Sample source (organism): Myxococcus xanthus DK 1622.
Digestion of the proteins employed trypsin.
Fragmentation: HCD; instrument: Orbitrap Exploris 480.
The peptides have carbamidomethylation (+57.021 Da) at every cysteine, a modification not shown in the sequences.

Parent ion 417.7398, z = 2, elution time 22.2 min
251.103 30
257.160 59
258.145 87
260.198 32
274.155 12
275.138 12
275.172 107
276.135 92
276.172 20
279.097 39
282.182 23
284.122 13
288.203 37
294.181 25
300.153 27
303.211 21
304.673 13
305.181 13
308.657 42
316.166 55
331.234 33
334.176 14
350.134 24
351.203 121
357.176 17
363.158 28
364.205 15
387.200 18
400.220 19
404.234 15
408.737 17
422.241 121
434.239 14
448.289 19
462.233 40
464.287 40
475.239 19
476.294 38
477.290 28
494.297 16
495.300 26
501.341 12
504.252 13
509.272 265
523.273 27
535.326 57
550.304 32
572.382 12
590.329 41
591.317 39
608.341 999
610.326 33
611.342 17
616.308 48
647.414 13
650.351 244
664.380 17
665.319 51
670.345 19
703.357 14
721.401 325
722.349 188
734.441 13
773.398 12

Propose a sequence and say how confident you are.
* LADALGFK (almost certain)

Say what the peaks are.
294.181 is y2, 351.203 is y3, 464.287 is y4, 535.326 is y5, 650.351 is y6, 300.153 is b3, 276.172 is y2-H2O, 334.176 is y3-NH3, 408.737 is precursor-H2O++, 357.176 is internal DALG

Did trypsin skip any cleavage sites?
Missed cleavages: none.

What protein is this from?
Photosynthetic protein synthase I (MXAN_6085, Q1CZF3), residues 177 to 184.

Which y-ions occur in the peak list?
y2, y3, y4, y5 and y6.

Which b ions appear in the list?
b3.